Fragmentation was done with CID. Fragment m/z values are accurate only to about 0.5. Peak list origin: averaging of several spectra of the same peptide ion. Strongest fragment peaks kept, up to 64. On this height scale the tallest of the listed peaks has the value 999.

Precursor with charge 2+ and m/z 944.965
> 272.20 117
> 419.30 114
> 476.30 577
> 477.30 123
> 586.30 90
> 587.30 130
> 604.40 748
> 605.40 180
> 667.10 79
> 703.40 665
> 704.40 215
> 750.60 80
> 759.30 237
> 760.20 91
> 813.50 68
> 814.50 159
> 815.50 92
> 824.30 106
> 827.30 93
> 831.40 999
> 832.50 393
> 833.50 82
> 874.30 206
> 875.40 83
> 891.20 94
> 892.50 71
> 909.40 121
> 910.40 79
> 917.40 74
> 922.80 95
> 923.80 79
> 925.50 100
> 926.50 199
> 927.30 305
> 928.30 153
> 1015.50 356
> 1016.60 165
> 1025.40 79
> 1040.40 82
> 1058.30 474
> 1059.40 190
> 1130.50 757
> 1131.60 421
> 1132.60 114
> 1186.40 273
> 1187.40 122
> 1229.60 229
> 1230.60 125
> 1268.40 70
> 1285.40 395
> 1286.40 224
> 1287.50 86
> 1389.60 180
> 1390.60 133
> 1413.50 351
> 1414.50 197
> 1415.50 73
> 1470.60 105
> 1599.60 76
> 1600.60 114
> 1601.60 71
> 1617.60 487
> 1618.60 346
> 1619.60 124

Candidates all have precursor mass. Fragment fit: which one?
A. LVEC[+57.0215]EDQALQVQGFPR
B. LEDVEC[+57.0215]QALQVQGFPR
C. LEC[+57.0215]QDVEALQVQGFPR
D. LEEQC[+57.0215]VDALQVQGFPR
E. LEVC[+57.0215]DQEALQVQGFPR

D, LEEQC[+57.0215]VDALQVQGFPR. Counting the matched b and y ions gives 14 for A, 16 for B, 15 for C, 19 for D and 15 for E.

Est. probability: 99%
Peak assignments: {"y(2)": 272.20, "y(3)": 419.30, "y(4)": 476.30, "y(4) isotope": 477.30, "y(5)-H2O": 586.30, "y(5)-NH3": 587.30, "y(5)": 604.40, "y(5) isotope": 605.40, "y(6)": 703.40, "y(6) isotope": 704.40, "b(6)": 759.30, "b(6) isotope": 760.20, "y(7)-H2O": 813.50, "y(14)++": 824.30, "y(7)": 831.40, "y(7) isotope": 832.50, "b(7)": 874.30, "b(7) isotope": 875.40, "a(8)": 917.40, "b(8)-H2O": 927.30, "y(9)": 1015.50, "y(9) isotope": 1016.60, "b(9)-H2O": 1040.40, "b(9)": 1058.30, "b(9) isotope": 1059.40, "y(10)": 1130.50, "y(10) isotope": 1131.60, "b(10)": 1186.40, "b(10) isotope": 1187.40, "y(11)": 1229.60, "y(11) isotope": 1230.60, "b(11)-NH3": 1268.40, "b(11)": 1285.40, "b(11) isotope": 1286.40, "y(12)": 1389.60, "y(12) isotope": 1390.60, "b(12)": 1413.50, "b(12) isotope": 1414.50, "b(13)": 1470.60, "b(14)-H2O": 1599.60, "b(14)-NH3": 1600.60, "b(14)-NH3 isotope": 1601.60, "b(14)": 1617.60, "b(14) isotope": 1618.60}